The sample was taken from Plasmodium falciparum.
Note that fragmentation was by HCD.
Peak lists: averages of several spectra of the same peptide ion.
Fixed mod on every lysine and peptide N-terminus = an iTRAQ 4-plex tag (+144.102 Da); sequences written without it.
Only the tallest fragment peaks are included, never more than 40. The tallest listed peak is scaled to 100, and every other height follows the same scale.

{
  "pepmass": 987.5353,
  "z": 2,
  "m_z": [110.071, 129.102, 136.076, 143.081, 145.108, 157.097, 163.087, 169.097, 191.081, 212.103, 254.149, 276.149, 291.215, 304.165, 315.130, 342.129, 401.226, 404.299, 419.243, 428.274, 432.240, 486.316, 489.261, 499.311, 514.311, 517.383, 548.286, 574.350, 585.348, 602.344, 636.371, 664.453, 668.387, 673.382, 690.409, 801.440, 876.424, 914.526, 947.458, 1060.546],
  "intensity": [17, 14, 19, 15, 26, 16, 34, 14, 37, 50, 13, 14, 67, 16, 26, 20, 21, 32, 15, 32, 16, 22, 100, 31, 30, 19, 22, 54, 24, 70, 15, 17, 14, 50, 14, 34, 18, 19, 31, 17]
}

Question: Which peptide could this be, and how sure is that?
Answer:
- MVGGIAQIIAAQEEMLR [near certain, 99%]

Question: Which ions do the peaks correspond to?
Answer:
145.108  intact tag
276.149  b1
401.226  y3-H2O
419.243  y3
432.240  b3
489.261  b4
548.286  y4
574.350  a5
602.344  b5
673.382  b6
801.440  b7
876.424  y7
914.526  b8
947.458  y8
1060.546  y9

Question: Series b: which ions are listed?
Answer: b1, b3, b4, b5, b6, b7 and b8.

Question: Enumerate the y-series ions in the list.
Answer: y3, y4, y7, y8 and y9.

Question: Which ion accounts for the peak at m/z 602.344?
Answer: It is b5 at m/z 602.344: the first 5 residues (MVGGI), charge 1+.